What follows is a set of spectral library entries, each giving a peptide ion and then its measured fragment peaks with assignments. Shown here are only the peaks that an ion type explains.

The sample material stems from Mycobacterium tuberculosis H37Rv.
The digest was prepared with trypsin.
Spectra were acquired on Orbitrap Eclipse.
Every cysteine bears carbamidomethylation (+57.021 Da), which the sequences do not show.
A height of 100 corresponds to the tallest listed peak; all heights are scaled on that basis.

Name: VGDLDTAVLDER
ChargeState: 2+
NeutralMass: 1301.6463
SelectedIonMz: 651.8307
MZ: [129.102, 157.097, 175.119, 272.125, 304.163, 367.198, 500.238, 532.273, 631.343, 702.380, 803.427, 918.459, 1031.536, 1146.564, 1203.580]
rel_int: [15, 19, 29, 54, 46, 19, 14, 17, 24, 35, 57, 100, 21, 12, 26]
label: ["a(2)", "b(2)", "y(1)", "b(3)", "y(2)", "b(4)-H2O", "b(5)", "y(4)", "y(5)", "y(6)", "y(7)", "y(8)", "y(9)", "y(10)", "y(11)"]
Reliability: 0.99

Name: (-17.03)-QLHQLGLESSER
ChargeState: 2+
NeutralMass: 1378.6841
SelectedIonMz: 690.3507
MZ: [110.071, 175.119, 334.188, 362.183, 379.209, 462.244, 478.229, 490.242, 578.292, 607.270, 681.839, 720.361, 777.376, 890.462, 1001.502, 1018.516]
rel_int: [33, 46, 27, 62, 28, 11, 19, 59, 11, 13, 25, 11, 100, 71, 20, 47]
label: ["imm(H)", "y(1)", "a(3)", "b(3)", "int(LHQ)", "a(4)", "y(4)", "b(4)", "y(10)^2", "y(5)", "p-NH3^2", "y(6)", "y(7)", "y(8)", "y(9)-NH3", "y(9)"]
Reliability: 0.99

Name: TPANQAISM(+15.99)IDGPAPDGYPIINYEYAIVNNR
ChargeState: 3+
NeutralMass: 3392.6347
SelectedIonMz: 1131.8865
MZ: [136.075, 175.119, 183.149, 185.093, 211.144, 213.087, 270.109, 283.141, 289.163, 324.229, 386.182, 403.206, 407.157, 411.203, 433.175, 438.273, 482.236, 495.223, 502.274, 565.279, 566.261, 583.285, 595.320, 615.357, 668.374, 678.362, 679.342, 686.396, 696.370, 765.388, 783.409, 789.925, 849.459, 912.425, 930.438, 978.501, 1026.494, 1043.522, 1123.545, 1141.562, 1158.551, 1197.562, 1198.562, 1215.569, 1238.580, 1255.609, 1365.641, 1366.654, 1368.687, 1383.655, 1578.829]
rel_int: [13, 14, 54, 8, 41, 26, 70, 8, 7, 16, 8, 33, 8, 10, 28, 11, 16, 8, 51, 14, 13, 30, 15, 30, 8, 14, 25, 40, 44, 10, 8, 13, 62, 13, 21, 54, 9, 20, 8, 54, 25, 9, 10, 18, 16, 100, 8, 13, 51, 20, 60]
label: ["imm(Y)", "y(1)", "int(PI-CO)", "int(PD-CO)", "int(PI)", "int(PD)", "int(DGP)", "int(PAN)", "y(2)", "int(PII)", "y(3)-NH3", "y(3)", "int(NYE)", "int(PANQ)", "int(M(+15.99)IDG)", "int(PIIN)", "int(PANQA)", "b(5)-NH3", "y(4)", "b(6)-H2O", "b(6)-NH3", "b(6)", "int(PANQAI)", "y(5)", "a(7)", "b(7)-H2O", "b(7)-NH3", "y(6)", "b(7)", "b(8)-H2O", "b(8)", "y(13)^2", "y(7)", "b(9)-H2O", "b(9)", "y(8)", "b(10)-NH3", "b(10)", "y(9)-H2O", "y(9)", "b(11)", "b(12)-H2O", "b(12)-H2O iso1", "b(12)", "y(10)-NH3", "y(10)", "b(14)-H2O", "b(14)-H2O iso1", "y(11)", "b(14)", "y(13)"]
Reliability: 0.99

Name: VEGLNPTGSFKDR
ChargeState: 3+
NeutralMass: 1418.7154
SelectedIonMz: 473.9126
MZ: [120.081, 175.119, 201.123, 229.120, 286.141, 405.711, 454.236, 511.253, 565.307, 652.338, 709.365, 810.410, 907.465, 1021.510]
rel_int: [20, 68, 69, 26, 15, 17, 61, 11, 15, 13, 47, 43, 100, 14]
label: ["imm(F)", "y(1)", "a(2)", "b(2)", "b(3)", "y(7)^2", "y(8)^2", "y(9)^2", "y(4)", "y(5)", "y(6)", "y(7)", "y(8)", "y(9)"]
Reliability: 0.99

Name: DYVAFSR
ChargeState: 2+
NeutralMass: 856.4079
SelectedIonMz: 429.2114
MZ: [120.081, 136.076, 143.118, 158.092, 171.113, 175.119, 191.118, 219.113, 245.125, 251.103, 262.152, 279.098, 392.194, 409.221, 462.249, 463.232, 480.258, 579.326]
rel_int: [8, 19, 3, 6, 3, 22, 4, 2, 12, 100, 4, 12, 7, 14, 2, 4, 55, 46]
label: ["imm(F)", "imm(Y)", "int(VA-CO)", "y(1)-NH3", "int(VA)", "y(1)", "int(AF-CO)", "int(AF)", "y(2)-NH3", "a(2)", "y(2)", "b(2)", "y(3)-NH3", "y(3)", "y(4)-H2O", "y(4)-NH3", "y(4)", "y(5)"]
Reliability: 0.99

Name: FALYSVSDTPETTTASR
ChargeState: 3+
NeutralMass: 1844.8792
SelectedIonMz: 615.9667
MZ: [120.081, 136.075, 175.119, 191.118, 219.113, 262.152, 328.153, 332.199, 422.714, 431.718, 434.236, 535.286, 618.325, 636.333, 747.363, 765.378, 844.420, 862.427]
rel_int: [49, 20, 41, 31, 46, 12, 12, 24, 24, 64, 32, 39, 28, 96, 14, 46, 25, 100]
label: ["imm(F)", "imm(Y)", "y(1)", "a(2)", "b(2)", "y(2)", "int(TPE)", "b(3)", "y(8)-H2O^2", "y(8)^2", "y(4)", "y(5)", "y(6)-H2O", "y(6)", "y(7)-H2O", "y(7)", "y(8)-H2O", "y(8)"]
Reliability: 0.99